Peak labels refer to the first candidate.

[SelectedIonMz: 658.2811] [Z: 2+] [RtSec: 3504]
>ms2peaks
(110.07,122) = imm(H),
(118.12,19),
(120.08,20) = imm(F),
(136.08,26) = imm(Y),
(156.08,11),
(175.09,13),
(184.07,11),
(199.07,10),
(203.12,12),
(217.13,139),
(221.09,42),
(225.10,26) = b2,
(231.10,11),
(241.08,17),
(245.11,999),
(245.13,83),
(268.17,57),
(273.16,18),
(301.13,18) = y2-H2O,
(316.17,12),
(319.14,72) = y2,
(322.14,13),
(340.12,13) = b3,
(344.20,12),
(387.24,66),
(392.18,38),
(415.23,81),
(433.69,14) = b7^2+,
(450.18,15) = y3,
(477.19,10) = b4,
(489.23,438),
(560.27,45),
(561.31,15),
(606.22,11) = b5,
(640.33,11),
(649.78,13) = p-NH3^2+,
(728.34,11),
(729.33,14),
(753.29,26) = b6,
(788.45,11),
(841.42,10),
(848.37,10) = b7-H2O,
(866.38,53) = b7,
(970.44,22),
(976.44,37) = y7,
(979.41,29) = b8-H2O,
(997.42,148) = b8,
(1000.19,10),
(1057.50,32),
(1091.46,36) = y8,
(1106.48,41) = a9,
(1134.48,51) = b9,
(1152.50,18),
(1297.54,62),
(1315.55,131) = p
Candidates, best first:
1) HSDHEFLMHY | very high
Calculated monoisotopic mass: 1314.5452 Da; Precursor error: +1.9 ppm; Explained intensity: 28%; Backbone bonds with an ion: 8 of 9; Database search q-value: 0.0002; Source protein: Arylsulfatase L (ARSL, P51690); Protein positions: 447-456; Precursor neutral mass: 1314.548 Da; Order not shown by the fragments: H1-S2

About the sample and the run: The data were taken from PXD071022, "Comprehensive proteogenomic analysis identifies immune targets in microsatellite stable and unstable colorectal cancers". Source species: Homo sapiens. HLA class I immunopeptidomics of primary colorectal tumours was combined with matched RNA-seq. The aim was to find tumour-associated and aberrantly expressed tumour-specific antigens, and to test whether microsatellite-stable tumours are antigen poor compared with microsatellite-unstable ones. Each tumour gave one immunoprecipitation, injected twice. Conditions of this sample: material: primary tumor tissue (rectum); clinical group: rectum adenocarcinoma; extract: HLA class I peptides (W6/32 immunoprecipitation). Protease: none. Source instrument: Orbitrap Ascend.